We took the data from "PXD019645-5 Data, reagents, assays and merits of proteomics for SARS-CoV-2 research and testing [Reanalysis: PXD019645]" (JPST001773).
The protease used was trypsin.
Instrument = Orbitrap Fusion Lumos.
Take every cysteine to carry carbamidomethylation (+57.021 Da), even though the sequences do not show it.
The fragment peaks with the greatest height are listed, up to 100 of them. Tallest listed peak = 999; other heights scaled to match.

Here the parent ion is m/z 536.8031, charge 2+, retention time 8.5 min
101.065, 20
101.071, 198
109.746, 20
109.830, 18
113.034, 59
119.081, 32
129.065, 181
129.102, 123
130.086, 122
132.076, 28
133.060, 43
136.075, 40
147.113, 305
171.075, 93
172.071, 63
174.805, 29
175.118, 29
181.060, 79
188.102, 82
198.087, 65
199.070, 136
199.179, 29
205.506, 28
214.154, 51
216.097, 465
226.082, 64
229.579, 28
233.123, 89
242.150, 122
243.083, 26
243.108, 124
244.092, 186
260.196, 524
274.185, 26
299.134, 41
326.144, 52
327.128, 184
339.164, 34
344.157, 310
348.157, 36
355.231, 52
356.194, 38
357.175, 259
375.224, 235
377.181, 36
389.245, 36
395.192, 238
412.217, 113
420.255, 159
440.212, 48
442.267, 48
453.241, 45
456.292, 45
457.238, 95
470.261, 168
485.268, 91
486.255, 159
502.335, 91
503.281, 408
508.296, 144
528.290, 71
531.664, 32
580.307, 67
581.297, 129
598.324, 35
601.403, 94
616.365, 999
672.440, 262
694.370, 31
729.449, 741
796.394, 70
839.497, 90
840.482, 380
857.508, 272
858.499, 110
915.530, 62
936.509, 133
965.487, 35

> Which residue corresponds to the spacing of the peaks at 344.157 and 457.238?
With a residue mass of 113.084, leucine or isoleucine (L/I) matches the gap of 113.081.

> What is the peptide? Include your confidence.
TNQLLQDIK
Posterior probability: 0.99

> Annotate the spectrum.
101.071 imm. Q; 129.102 y1-H2O; 130.086 y1-NH3; 147.113 y1; 188.102 a2; 198.087 b2-H2O; 199.070 b2-NH3; 214.154 int(QL-CO); 216.097 b2; 242.150 int(QL); 243.108 int(NQ); 244.092 int(QD); 260.196 y2; 326.144 b3-H2O; 327.128 b3-NH3; 344.157 b3; 355.231 int(QLL); 356.194 int(NQL); 357.175 int(LQD); 375.224 y3; 420.255 y7-H2O++; 440.212 b4-NH3; 457.238 b4; 470.261 int(LLQD); 485.268 y4-H2O; 486.255 y4-NH3; 503.281 y4; 528.290 precursor-NH3++; 616.365 y5; 729.449 y6; 839.497 y7-H2O; 840.482 y7-NH3; 857.508 y7

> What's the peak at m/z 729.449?
That's y6 at m/z 729.449, in other words the last 6 residues (LLQDIK), charge 1+.